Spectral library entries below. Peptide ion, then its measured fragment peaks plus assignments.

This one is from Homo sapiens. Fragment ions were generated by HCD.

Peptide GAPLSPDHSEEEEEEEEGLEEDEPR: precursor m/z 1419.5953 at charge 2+
> 110.072: 160 <imm H>
> 142.612: 44
> 146.268: 42
> 175.119: 83 <y1>
> 183.150: 106 <int PL-28>
> 211.145: 74 <int PL>
> 226.119: 146 <b3>
> 240.114: 47
> 255.146: 113 <y2-17>
> 270.112: 45
> 272.173: 999 <y2>
> 277.437: 44
> 280.167: 81 <int PLS-18>
> 295.876: 44
> 298.178: 281 <int PLS>
> 311.209: 68
> 350.147: 80 <int PDH>
> 355.200: 47
> 401.216: 364 <y3>
> 426.236: 95 <b5>
> 428.704: 52
> 437.181: 75 <int SPDH>
> 510.257: 57 <int PLSPD>
> 516.244: 133 <y4>
> 537.592: 42
> 583.441: 41
> 614.772: 53
> 645.287: 165 <y5>
> 697.394: 54
> 713.856: 42
> 720.522: 44
> 774.330: 199 <y6>
> 775.380: 77 <b8>
> 834.423: 58
> 862.409: 47 <b9>
> 926.782: 47
> 944.438: 311 <y8>
> 953.359: 56
> 974.498: 52
> 991.450: 88 <b10>
> 1061.431: 41
> 1073.481: 121 <y9>
> 1100.941: 241 <y18^2+>
> 1120.493: 89 <b11>
> 1158.460: 44 <y19^2+>
> 1197.969: 104 <y20-18^2+>
> 1198.477: 190 <y20-17^2+>
> 1202.529: 104 <y10>
> 1206.979: 327 <y20^2+>
> 1241.482: 130 <y21-18^2+>
> 1242.005: 120
> 1250.493: 202 <y21^2+>
> 1288.629: 41
> 1331.562: 84 <y11>
> 1338.025: 51
> 1346.565: 78 <y23-18^2+>
> 1347.059: 165 <y23-17^2+>
> 1355.566: 321 <y23^2+>
> 1410.591: 137 <precursor-18^2+>
> 1424.548: 45
> 1460.611: 91 <y12>
> 1557.652: 42
> 1589.641: 56 <y13>
> 1718.699: 72 <y14>
Probability: 99%

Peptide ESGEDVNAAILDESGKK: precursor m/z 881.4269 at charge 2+
> 110.072: 53
> 120.082: 78
> 121.029: 161
> 124.437: 35
> 126.056: 50
> 126.651: 37
> 129.103: 361 <y1-18>
> 130.087: 131 <y1-17>
> 132.221: 40
> 138.056: 87
> 144.066: 45
> 147.113: 130 <y1>
> 151.040: 55
> 151.556: 44
> 167.035: 325
> 172.060: 54
> 179.035: 297
> 186.077: 88
> 187.109: 81
> 196.063: 112
> 197.046: 335
> 201.122: 57
> 203.475: 51
> 204.087: 75
> 209.130: 65
> 225.099: 429
> 232.085: 86
> 247.666: 56
> 256.083: 64
> 256.167: 62
> 260.199: 128
> 274.093: 999
> 284.090: 72
> 292.104: 84
> 302.100: 85
> 302.242: 59
> 310.176: 77
> 356.141: 263
> 419.262: 69 <y4>
> 462.794: 67
> 493.212: 74
> 500.164: 73 <b5-18>
> 602.205: 293
> 632.221: 79
> 663.334: 137 <y6>
> 701.283: 105
> 712.374: 80
> 768.428: 260
> 776.422: 141 <y7>
> 784.325: 109
> 889.506: 154 <y8>
> 960.547: 109 <y9>
> 1031.578: 135 <y10>
> 1145.620: 245 <y11>
Probability: 90%

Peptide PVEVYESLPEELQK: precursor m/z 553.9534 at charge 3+
> 129.102: 61 <y1-18>
> 130.086: 29 <y1-17>
> 133.086: 22
> 136.076: 121 <imm Y>
> 147.113: 51 <y1>
> 169.134: 79 <a2>
> 173.128: 35 <int SL-28>
> 181.061: 34
> 197.128: 89 <b2>
> 199.071: 45
> 199.108: 49 <int PE-28>
> 201.123: 24 <int SL>
> 227.103: 96 <int PE>
> 229.118: 28 <int VE>
> 240.134: 22
> 242.149: 24 <int LQ>
> 249.124: 18
> 257.160: 30 <y2-18>
> 258.144: 52 <y2-17>
> 259.093: 22 <int EE>
> 266.149: 18
> 275.171: 63 <y2>
> 293.113: 50 <int YE>
> 326.171: 275 <b3>
> 356.145: 167 <int PEE>
> 362.134: 41 <int YES-18>
> 372.200: 619 <y6^2+>
> 380.144: 26 <int YES>
> 388.255: 73 <y3>
> 392.183: 27 <int EVY>
> 393.687: 69
> 397.244: 45 <a4>
> 402.696: 20
> 413.203: 23
> 425.239: 296 <b4>
> 436.232: 20
> 441.233: 29
> 469.229: 114 <int LPEE>
> 477.235: 29
> 486.256: 38
> 489.233: 20
> 494.261: 32
> 499.290: 20 <y4-18>
> 508.278: 31
> 517.298: 111 <y4>
> 521.223: 18 <int EVYE>
> 560.307: 46 <a5>
> 588.303: 138 <b5>
> 597.288: 85 <int PEELQ>
> 615.297: 22
> 623.309: 20
> 641.317: 20
> 646.340: 121 <y5>
> 657.324: 22
> 705.308: 19
> 717.344: 104 <b6>
> 725.385: 27 <y6-18>
> 726.372: 28 <y6-17>
> 743.393: 999 <y6>
> 786.367: 146 <b7-18>
> 788.364: 20
> 804.377: 107 <b7>
> 856.478: 19 <y7>
> 943.508: 26 <y8>
Probability: 99%

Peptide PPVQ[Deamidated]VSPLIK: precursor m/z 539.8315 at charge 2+
> 101.071: 110
> 110.072: 70
> 120.082: 123
> 126.055: 103
> 129.103: 381 <y1-18>
> 130.087: 451 <y1-17>
> 136.076: 212
> 147.114: 607 <y1>
> 166.733: 88
> 167.094: 79
> 169.134: 444 <int PV-28>
> 173.129: 96
> 175.119: 94
> 181.062: 124
> 183.114: 134
> 195.114: 100 <b2>
> 197.129: 281 <int PV>
> 198.088: 553
> 201.124: 286 <int VQ[Deamidated]-28>
> 211.108: 89
> 221.092: 85
> 229.120: 231 <int VQ[Deamidated]>
> 238.121: 61
> 242.188: 88 <y2-18>
> 252.136: 201
> 260.199: 290 <y2>
> 263.140: 999
> 270.146: 73
> 294.146: 89
> 294.183: 126 <b3>
> 300.063: 97
> 301.059: 95
> 311.172: 98
> 325.697: 79
> 326.172: 189 <int PVQ[Deamidated]>
> 339.169: 65
> 351.208: 77
> 366.180: 94
> 390.179: 193
> 408.190: 82
> 423.225: 266 <b4>
> 425.245: 91 <int PVQ[Deamidated]V>
> 426.201: 323
> 448.219: 86
> 470.336: 299 <y4>
> 491.305: 382 <y9^2+>
> 494.302: 77 <a5>
> 511.287: 68
> 512.272: 66 <int PVQ[Deamidated]VS>
> 522.293: 212 <b5>
> 557.366: 107 <y5>
> 591.317: 275 <b6-18>
> 609.329: 659 <b6>
> 656.438: 194 <y6>
> 706.377: 72 <b7>
> 722.412: 100
> 767.469: 83 <y7-18>
> 785.481: 519 <y7>
> 791.472: 237 <a8>
> 798.416: 97
> 819.466: 776 <b8>
> 884.549: 320 <y8>
> 981.603: 206 <y9>
> 1089.193: 63
Probability: 99%